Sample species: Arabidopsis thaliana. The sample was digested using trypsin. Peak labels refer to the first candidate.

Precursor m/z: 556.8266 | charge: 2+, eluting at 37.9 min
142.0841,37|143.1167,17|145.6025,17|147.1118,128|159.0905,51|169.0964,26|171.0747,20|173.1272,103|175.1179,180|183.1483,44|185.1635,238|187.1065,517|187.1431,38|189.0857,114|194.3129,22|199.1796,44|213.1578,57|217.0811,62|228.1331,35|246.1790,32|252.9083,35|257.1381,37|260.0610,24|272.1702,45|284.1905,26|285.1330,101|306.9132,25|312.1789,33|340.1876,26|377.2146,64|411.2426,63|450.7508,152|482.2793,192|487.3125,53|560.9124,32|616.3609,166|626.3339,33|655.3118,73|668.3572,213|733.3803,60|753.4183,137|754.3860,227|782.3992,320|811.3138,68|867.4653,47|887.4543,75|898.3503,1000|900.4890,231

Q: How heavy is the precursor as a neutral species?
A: 1111.639 Da, calculated as (m/z − 1.00728) × 2.

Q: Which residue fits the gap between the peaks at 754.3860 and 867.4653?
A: Peak-to-peak difference 113.0793; matches leucine or isoleucine (L/I), residue mass 113.0841.

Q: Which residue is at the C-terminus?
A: Lysine, K.

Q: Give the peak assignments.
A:
* 147.1118 = y1
* 246.1790 = y2
* 487.3125 = y5
* 616.3609 = y6
* 753.4183 = y7
* 377.2146 = y7^2
* 900.4890 = y8
* 450.7508 = y8^2
* 213.1578 = b2
* 626.3339 = b5
* 754.3860 = b7
* 867.4653 = b8
* 185.1635 = a2

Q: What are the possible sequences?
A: LVFHEGALVK
Confidence in the match: 0.99

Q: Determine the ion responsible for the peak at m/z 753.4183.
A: Identity of m/z 753.4183: y7 - the last 7 residues (HEGALVK), charge 1+.

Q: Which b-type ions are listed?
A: b2, b5, b7 and b8.

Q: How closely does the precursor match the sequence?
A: theoretical_mz=556.8268; error=-0.3 ppm.

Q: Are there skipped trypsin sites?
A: The peptide contains none.